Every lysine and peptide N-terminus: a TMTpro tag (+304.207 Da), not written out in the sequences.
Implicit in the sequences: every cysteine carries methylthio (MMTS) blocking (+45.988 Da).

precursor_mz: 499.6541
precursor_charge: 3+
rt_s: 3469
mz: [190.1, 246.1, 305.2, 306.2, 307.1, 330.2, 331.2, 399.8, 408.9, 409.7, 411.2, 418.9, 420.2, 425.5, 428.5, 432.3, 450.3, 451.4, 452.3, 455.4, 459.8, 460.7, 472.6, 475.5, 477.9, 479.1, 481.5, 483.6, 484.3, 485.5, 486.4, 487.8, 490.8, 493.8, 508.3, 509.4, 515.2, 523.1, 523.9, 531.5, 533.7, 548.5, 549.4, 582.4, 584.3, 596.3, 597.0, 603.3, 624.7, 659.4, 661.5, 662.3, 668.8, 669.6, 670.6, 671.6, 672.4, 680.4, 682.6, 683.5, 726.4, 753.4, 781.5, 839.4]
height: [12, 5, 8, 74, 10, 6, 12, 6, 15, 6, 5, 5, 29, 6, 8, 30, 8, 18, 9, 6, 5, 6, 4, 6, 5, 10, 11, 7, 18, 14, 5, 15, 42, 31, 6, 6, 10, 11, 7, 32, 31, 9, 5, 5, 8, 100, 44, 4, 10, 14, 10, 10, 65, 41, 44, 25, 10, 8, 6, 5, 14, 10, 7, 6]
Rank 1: KVLLEMR (confidence 80%)
Fragment matches: 306.2 (y2) | 548.5 (y4) | 661.5 (y5) | 331.2 (y5++) | 418.9 (b2++) | 475.5 (b3++) | 596.3 (b5++) | 662.3 (b6++) | 523.1 (b4-H2O++) | 493.8 (precursor-H2O+++)

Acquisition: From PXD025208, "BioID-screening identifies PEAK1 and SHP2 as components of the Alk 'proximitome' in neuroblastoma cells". Sample origin: Homo sapiens. Sample conditions: strain: neuroblastoma cell line expressing inducible ALK-BirA*; material: cells; extract: streptavidin pull-down of biotinylated proteins. The sample was digested using trypsin. Fragmentation by CID; spectra measured on Orbitrap Fusion Lumos. The fragment scans are low resolution (about ±0.5 m/z).